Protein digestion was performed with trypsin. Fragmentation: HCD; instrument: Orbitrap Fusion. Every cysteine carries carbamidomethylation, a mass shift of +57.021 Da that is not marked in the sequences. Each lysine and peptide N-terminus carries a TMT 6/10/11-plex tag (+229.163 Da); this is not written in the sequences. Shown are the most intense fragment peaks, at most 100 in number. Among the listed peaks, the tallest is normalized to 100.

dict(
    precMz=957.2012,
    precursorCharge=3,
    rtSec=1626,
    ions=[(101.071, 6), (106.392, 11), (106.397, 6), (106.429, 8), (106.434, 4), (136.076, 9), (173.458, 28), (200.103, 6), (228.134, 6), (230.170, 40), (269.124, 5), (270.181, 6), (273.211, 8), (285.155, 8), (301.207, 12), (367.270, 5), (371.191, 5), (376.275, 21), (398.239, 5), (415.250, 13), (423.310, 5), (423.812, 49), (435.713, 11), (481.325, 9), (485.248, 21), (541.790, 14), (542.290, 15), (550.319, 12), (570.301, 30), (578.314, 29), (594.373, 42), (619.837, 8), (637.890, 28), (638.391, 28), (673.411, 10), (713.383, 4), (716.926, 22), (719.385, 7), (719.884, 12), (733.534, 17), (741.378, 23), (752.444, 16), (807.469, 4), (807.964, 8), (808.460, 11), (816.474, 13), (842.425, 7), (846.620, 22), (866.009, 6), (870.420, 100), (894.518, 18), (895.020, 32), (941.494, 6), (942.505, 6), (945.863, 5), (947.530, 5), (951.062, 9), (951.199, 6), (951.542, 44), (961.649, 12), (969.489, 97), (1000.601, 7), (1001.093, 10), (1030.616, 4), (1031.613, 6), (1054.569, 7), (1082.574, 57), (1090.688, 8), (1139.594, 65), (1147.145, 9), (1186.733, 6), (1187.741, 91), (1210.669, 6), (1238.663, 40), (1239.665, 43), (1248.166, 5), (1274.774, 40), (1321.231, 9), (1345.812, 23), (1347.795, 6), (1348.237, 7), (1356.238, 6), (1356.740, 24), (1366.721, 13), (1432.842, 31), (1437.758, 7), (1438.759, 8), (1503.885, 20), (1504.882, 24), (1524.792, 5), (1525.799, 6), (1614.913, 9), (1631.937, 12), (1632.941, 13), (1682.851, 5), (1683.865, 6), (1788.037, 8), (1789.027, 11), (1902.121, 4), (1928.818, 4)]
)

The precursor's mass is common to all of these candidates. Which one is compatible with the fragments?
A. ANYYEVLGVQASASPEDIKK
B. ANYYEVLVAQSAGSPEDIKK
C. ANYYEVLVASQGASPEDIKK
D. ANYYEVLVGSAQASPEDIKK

A, namely ANYYEVLGVQASASPEDIKK. Matched b and y ion counts: 38 for A, 24 for B, 27 for C and 30 for D.

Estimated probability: 0.99
Peak labels: imm Q at 101.071 | imm Y at 136.076 | internal QA at 200.103 | internal VQ at 228.134 | intact tag at 230.170 | internal VLG at 270.181 | a_1 at 273.211 | internal GVQ at 285.155 | b_1 at 301.207 | y_2²⁺ at 367.270 | y_1 at 376.275 | internal LGVQ at 398.239 | b_2 at 415.250 | y_3²⁺ at 423.812 | y_4²⁺ at 481.325 | a_3 at 550.319 | b_3 at 578.314 | y_6²⁺ at 594.373 | y_7²⁺ at 637.890 | y_7²⁺ isotope at 638.391 | y_8²⁺ at 673.411 | a_4 at 713.383 | y_9²⁺ at 716.926 | y_2 at 733.534 | b_4 at 741.378 | y_10²⁺ at 752.444 | y_11-H2O²⁺ at 807.469 | y_11-NH3²⁺ at 807.964 | y_11-NH3²⁺ isotope at 808.460 | y_11²⁺ at 816.474 | a_5 at 842.425 | y_3 at 846.620 | y_12²⁺ at 866.009 | b_5 at 870.420 | y_13²⁺ at 894.518 | y_13²⁺ isotope at 895.020 | a_6 at 941.494 | a_6 isotope at 942.505 | y_14²⁺ at 951.062 | prec-H2O³⁺ at 951.199 | y_4 at 961.649 | b_6 at 969.489 | y_15²⁺ at 1000.601 | b_7 at 1082.574 | y_5 at 1090.688 | b_8 at 1139.594 | y_6 at 1187.741 | a_9 at 1210.669 | b_9 at 1238.663 | b_9 isotope at 1239.665 | y_7 at 1274.774 | y_8 at 1345.812 | b_10 at 1366.721 | y_9 at 1432.842 | b_11 at 1437.758 | b_11 isotope at 1438.759 | y_10 at 1503.885 | y_10 isotope at 1504.882 | b_12 at 1524.792 | b_12 isotope at 1525.799 | y_11-NH3 at 1614.913 | y_11 at 1631.937 | y_11 isotope at 1632.941 | b_14 at 1682.851 | b_14 isotope at 1683.865 | y_13 at 1788.037 | y_13 isotope at 1789.027